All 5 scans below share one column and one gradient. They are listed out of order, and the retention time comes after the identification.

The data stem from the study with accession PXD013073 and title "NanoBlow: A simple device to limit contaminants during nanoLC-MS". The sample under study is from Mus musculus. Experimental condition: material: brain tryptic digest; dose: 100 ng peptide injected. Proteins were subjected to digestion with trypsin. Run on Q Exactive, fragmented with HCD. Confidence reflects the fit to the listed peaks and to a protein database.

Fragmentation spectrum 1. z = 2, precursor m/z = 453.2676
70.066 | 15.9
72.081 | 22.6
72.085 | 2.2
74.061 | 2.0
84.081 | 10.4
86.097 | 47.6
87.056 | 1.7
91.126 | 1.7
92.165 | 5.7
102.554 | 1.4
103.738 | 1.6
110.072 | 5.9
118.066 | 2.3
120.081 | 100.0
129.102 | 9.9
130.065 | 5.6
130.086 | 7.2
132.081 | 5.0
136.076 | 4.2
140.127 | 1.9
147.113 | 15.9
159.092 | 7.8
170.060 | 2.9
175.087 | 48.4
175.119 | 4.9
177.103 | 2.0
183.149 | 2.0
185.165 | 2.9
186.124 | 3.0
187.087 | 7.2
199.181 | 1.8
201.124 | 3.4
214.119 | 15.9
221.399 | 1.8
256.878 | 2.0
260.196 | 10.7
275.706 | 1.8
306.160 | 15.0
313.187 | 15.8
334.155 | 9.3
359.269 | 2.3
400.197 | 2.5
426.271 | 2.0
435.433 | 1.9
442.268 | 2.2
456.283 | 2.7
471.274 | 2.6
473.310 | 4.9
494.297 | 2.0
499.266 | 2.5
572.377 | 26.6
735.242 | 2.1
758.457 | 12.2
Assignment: FWVNVIK, 98%
Ions assigned: 147.11: y1+, 260.20: y2+, 359.27: y3+, 473.31: y4+, 572.38: y5+, 758.46: y6+, 334.16: b2+, 129.10: y1-H2O+, 130.09: y1-NH3+, 456.28: y4-NH3+, 306.16: a2+, 186.12: int VN-CO, 214.12: int VN, 313.19: int VNV, 400.20: int WVN, 426.27: int VNVI, 499.27: int WVNV, 72.08: Imm-V, 84.08: Imm-K-NH3, 86.10: Imm-L/I, 87.06: Imm-N, 120.08: Imm-F, 159.09: Imm-W
Recorded at 67.5 min

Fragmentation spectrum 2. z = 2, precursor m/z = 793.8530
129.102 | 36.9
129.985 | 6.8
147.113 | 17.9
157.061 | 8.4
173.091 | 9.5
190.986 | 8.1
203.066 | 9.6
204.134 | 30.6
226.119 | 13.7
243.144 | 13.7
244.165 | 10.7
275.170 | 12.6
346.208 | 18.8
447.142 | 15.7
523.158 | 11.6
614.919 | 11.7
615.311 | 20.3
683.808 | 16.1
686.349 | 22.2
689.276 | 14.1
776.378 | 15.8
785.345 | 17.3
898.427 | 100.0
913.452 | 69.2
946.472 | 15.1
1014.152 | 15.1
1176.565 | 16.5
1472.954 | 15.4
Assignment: SDEDNKPDAGPDAAGK, 99%
Ions assigned: 147.11: y1+, 204.13: y2+, 275.17: y3+, 346.21: y4+, 615.31: y7+, 686.35: y8+, 898.43: y10+, 203.07: b2+, 447.14: b4+, 689.28: b6+, 129.10: y1-H2O+, 683.81: y14-H2O++, 785.35: precursor-NH3++, 226.12: int AGP, 243.14: int NK
Recorded at 13.1 min

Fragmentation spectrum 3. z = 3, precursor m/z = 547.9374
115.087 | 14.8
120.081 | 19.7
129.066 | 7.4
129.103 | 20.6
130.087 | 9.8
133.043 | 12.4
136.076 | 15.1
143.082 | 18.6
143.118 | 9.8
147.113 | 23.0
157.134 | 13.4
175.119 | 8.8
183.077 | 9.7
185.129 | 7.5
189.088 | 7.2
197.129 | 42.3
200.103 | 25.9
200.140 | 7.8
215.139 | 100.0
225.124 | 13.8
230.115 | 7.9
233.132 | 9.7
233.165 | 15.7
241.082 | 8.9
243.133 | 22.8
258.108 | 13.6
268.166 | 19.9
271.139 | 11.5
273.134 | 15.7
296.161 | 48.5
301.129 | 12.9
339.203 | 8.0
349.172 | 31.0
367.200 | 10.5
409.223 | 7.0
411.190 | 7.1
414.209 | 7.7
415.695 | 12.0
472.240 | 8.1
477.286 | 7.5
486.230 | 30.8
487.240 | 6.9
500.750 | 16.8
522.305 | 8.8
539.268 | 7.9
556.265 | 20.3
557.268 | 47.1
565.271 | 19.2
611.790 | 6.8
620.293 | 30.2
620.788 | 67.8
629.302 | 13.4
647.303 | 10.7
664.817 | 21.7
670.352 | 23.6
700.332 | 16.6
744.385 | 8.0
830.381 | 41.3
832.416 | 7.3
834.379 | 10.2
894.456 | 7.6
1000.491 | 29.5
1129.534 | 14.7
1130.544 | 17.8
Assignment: ELAAQEGLC[Carbamidomethyl]IAHSDK, 99%
Ions assigned: 147.11: y1+, 349.17: y3+, 486.23: y4+, 557.27: y5+, 670.35: y6+, 830.38: y7+, 415.70: y7++, 472.24: y8++, 1000.49: y9+, 500.75: y9++, 1129.53: y10+, 565.27: y10++, 629.30: y11++, 664.82: y12++, 700.33: y13++, 243.13: b2+, 129.10: y1-H2O+, 130.09: y1-NH3+, 556.27: y10-H2O++, 620.29: y11-H2O++, 620.79: y11-NH3++, 225.12: b2-H2O+, 296.16: b3-H2O+, 367.20: b4-H2O+, 215.14: a2+, 115.09: int AA-CO, 143.08: int AA, 157.13: int LA-CO, 185.13: int LA, 200.10: int AQ, 230.12: int QE-CO, 258.11: int QE, 271.14: int AAQ, 133.04: Imm-C(cam), 1130.54: y10+ iso1
Recorded at 43.5 min

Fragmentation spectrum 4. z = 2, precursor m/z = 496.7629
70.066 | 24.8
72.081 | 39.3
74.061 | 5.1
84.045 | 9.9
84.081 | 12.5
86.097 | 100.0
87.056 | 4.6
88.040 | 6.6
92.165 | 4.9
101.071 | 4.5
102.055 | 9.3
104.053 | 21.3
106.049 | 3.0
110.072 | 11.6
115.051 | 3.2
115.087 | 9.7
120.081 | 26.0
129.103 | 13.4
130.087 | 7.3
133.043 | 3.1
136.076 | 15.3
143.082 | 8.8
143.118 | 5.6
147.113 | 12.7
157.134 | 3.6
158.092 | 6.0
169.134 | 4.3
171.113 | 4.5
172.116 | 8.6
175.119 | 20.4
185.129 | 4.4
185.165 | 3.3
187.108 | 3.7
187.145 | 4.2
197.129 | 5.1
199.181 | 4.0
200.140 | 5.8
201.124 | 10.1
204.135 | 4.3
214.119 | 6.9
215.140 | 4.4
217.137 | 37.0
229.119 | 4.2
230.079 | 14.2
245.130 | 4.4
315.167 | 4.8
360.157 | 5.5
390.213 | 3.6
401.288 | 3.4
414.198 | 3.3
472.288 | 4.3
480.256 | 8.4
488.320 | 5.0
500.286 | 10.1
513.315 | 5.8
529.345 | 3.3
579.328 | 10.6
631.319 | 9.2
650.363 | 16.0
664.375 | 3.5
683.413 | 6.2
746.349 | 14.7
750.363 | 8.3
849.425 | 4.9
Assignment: GGDIAVFASR, 99%
Ions assigned: 175.12: y1+, 480.26: y4+, 579.33: y5+, 650.36: y6+, 115.05: b2+, 230.08: b3+, 414.20: b5+, 158.09: y1-NH3+, 87.06: a2+, 72.08: Imm-V, 86.10: Imm-L/I, 88.04: Imm-D, 120.08: Imm-F
Recorded at 46.1 min

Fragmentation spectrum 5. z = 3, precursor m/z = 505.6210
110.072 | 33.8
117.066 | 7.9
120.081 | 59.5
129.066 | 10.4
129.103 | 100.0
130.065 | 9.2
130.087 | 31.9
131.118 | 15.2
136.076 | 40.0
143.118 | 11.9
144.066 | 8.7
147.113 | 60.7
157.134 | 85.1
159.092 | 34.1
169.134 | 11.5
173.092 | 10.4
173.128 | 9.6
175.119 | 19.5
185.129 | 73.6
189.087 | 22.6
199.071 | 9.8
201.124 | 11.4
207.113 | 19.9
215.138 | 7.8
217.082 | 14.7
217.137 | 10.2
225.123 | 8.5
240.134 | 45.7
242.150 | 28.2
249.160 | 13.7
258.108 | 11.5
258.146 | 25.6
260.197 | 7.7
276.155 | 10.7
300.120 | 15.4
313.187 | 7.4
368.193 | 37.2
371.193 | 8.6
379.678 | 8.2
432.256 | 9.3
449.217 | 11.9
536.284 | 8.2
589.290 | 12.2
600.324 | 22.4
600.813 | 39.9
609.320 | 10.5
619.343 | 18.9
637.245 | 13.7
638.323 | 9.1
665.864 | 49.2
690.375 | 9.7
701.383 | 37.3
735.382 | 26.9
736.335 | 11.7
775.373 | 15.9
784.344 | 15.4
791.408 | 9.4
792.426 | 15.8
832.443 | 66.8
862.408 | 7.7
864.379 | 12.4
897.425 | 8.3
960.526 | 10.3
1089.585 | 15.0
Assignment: LALQEKPSTGTLEK, 99%
Ions assigned: 147.11: y1+, 276.16: y2+, 735.38: y7+, 368.19: y7++, 832.44: y8+, 960.53: y9+, 1089.59: y10+, 609.32: y11++, 665.86: y12++, 701.38: y13++, 185.13: b2+, 129.10: y1-H2O+, 130.09: y1-NH3+, 258.15: y2-H2O+, 536.28: y10-H2O++, 600.32: y11-H2O++, 600.81: y11-NH3++, 157.13: a2+, 189.09: int ST, 215.14: int TL, 242.15: int LQ, 258.11: int QE, 313.19: int ALQ, 371.19: int LQE
Recorded at 37.7 min